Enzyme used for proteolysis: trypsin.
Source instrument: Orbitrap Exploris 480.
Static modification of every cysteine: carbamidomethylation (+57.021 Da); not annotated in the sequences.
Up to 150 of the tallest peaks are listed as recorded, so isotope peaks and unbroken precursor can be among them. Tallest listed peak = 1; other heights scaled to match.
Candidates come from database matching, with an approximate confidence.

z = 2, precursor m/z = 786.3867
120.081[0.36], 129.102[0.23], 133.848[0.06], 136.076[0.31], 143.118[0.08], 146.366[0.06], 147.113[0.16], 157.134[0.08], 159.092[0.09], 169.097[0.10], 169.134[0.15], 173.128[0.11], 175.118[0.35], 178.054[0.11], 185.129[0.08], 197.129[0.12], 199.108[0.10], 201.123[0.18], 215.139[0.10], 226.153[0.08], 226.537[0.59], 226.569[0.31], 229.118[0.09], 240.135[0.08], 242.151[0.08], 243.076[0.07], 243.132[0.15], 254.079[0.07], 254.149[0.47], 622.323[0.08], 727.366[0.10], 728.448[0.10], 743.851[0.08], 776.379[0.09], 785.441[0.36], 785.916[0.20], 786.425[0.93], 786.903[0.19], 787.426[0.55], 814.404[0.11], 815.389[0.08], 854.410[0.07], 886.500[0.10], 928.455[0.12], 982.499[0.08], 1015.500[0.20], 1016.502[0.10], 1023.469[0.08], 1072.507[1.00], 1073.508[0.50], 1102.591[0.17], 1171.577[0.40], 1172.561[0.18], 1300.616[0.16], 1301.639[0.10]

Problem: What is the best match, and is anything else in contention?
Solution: GTLEVGSNSYEIFR
How sure: very strong, 99%
Competing matches: -

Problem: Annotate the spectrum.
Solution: 1072.507 (y9), 1073.508 (y9 isotope), 254.149 (b3-H2O), 1171.577 (y10), 120.081 (imm. F), 175.118 (y1), 136.076 (imm. Y), 1015.500 (y8), 201.123 (int(EV-CO)), 1300.616 (y11), 243.132 (int(LE)), 928.455 (y7), 197.129 (int(TL-H2O)), 814.404 (y6), 215.139 (int(TL)), 727.366 (y5), 1016.502 (y8 isotope), 229.118 (int(EV))

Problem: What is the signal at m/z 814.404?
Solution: The signal at m/z 814.404 is annotated y6: the last 6 residues (SYEIFR), charge 1+.